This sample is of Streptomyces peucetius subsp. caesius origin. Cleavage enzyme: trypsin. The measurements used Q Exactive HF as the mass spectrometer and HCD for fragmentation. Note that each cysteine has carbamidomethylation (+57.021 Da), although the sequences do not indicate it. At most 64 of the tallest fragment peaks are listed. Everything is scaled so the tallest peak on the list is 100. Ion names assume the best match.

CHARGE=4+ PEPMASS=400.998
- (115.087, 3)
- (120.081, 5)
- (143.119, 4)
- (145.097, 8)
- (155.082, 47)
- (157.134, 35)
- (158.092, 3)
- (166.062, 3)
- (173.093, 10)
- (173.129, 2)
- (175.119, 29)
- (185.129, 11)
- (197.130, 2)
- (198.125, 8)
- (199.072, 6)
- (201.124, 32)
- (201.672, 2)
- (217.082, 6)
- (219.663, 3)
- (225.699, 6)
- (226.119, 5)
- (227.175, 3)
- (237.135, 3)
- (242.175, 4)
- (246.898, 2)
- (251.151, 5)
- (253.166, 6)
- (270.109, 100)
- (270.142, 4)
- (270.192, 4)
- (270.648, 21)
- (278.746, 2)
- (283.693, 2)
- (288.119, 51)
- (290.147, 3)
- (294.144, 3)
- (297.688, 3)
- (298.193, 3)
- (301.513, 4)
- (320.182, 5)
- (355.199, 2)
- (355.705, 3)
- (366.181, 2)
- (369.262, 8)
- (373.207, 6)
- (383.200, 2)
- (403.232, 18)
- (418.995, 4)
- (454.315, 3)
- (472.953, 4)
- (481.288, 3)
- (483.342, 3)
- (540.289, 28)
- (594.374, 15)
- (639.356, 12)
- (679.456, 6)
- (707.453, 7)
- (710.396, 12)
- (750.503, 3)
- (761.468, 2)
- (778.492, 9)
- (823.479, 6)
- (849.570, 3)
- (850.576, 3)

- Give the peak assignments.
  175.119 is y1+ | 290.147 is y2+ | 403.232 is y3+ | 540.289 is y4+ | 270.648 is y4++ | 639.356 is y5+ | 320.182 is y5++ | 710.396 is y6+ | 355.705 is y6++ | 823.479 is y7+ | 472.953 is y12+++ | 185.129 is b2+ | 454.315 is b4+ | 778.492 is b7+ | 158.092 is y1-NH3+ | 761.468 is b7-NH3+ | 157.134 is a2+ | 750.503 is a7+ | 369.262 is int LRV | 481.288 is int RVPQ

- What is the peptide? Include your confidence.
  ALLRVPQLAVHLDR
Conf.: 0.99
Other contenders: nothing close